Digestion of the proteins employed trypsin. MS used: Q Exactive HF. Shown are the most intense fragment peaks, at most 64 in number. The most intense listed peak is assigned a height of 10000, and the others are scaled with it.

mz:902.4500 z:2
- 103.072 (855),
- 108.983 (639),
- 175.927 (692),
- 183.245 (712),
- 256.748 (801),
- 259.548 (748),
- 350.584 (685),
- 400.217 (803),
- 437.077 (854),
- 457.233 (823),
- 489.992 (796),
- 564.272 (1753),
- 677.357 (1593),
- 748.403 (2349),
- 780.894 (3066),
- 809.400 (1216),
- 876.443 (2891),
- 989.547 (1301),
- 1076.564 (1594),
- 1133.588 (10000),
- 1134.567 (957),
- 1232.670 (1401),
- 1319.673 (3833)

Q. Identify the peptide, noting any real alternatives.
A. WGPGSSVGSLQALSSSQR
Chance of being right: 99%
Other candidates: -

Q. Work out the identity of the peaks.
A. y5 = 564.272, y6 = 677.357, y7 = 748.403, y8 = 876.443, y9 = 989.547, y10 = 1076.564, y11 = 1133.588, y12 = 1232.670, y13 = 1319.673, y16^2+ = 780.894, y17^2+ = 809.400, int(SLQA) = 400.217

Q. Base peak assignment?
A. The signal at m/z 1133.588 corresponds to y11, namely the last 11 residues (GSLQALSSSQR), charge 1+.

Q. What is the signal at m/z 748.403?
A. m/z: 748.403 | Ion: y7 | Description: the last 7 residues (ALSSSQR), charge 1+

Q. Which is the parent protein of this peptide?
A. Nestin (NES, P48681), residues 1437 to 1454.

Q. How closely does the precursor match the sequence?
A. The mass error is -3.1 ppm, as the calculated m/z is 902.4528.